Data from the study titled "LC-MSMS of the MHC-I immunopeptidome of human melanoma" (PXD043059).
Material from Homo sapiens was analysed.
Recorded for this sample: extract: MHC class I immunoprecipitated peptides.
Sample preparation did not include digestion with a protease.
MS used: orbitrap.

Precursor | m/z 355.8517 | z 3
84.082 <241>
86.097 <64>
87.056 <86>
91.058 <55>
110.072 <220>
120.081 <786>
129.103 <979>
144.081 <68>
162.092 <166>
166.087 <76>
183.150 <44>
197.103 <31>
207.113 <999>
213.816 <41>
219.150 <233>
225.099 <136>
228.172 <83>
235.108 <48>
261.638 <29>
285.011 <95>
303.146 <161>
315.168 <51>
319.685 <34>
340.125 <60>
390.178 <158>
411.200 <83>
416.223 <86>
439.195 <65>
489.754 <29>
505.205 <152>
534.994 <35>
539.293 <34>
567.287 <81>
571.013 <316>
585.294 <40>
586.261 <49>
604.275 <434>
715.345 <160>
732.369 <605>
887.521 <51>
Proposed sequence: SFVKVDSHF
P(correct): 0.99
Formula: C50H72N12O14 | Mass error: +3.9 ppm | Bonds covered: 8 of 8 | Species: Homo sapiens | Measured neutral mass: 1064.533 Da | Order taken from the database: none
Labelled peaks: 84.08 = immonium K-NH3; 110.07 = immonium H; 120.08 = immonium F; 166.09 = y1; 197.10 = int SH-CO; 207.11 = a2; 225.10 = int SH; 228.17 = int VK; 235.11 = b2; 303.15 = y2; 340.13 = int DSH; 390.18 = y3; 416.22 = y7 2+; 439.20 = int VDSH; 489.75 = y8 2+; 505.21 = y4; 586.26 = y5-H2O; 604.28 = y5; 715.35 = y6-NH3; 732.37 = y6